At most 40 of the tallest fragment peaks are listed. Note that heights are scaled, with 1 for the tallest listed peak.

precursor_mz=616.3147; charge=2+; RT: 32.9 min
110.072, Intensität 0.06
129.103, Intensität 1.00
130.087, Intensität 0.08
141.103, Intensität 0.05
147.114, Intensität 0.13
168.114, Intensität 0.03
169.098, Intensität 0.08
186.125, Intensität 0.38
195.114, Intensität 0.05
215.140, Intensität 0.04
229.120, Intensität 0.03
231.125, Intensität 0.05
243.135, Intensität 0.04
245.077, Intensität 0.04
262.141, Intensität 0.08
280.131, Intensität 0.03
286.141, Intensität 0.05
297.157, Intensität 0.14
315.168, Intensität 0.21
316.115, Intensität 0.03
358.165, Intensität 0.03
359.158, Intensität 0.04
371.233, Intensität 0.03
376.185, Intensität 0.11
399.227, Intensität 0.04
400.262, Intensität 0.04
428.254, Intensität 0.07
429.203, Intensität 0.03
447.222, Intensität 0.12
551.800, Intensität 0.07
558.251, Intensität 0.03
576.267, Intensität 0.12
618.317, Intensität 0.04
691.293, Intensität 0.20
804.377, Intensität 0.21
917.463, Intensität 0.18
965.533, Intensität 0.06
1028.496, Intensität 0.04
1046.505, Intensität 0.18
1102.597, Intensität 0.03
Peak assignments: 129.103 -> y1-H2O; 130.087 -> y1-NH3; 147.114 -> y1; 168.114 -> b2-H2O; 169.098 -> b2-NH3; 186.125 -> b2; 215.140 -> EL-CO internal; 229.120 -> LD internal; 243.135 -> EL internal; 245.077 -> DE internal; 262.141 -> y2; 297.157 -> b3-H2O; 315.168 -> b3; 316.115 -> DEA internal; 358.165 -> LDE internal; 359.158 -> y3-NH3; 371.233 -> KEL internal; 376.185 -> y3; 428.254 -> b4; 429.203 -> LDEA internal; 447.222 -> y4; 558.251 -> y5-H2O; 576.267 -> y5; 691.293 -> y6; 804.377 -> y7; 917.463 -> y8; 1028.496 -> y9-H2O; 1046.505 -> y9
Sequence: GKELLDEANDK, 99%
PTMs: none | Molecular formula: C51H86N14O21 | Calculated monoisotopic mass: 1230.6092 Da | Precursor mass error: +4.6 ppm | Precursor neutral mass: 1230.615 Da

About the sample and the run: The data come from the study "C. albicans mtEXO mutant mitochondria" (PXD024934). Source species: Candida albicans. The sample: material: isolated mitochondria; extract: FASP trypsin digest. Enzymatic digestion was performed using trypsin. Fragment spectra were generated by HCD and measured on LTQ Orbitrap Elite.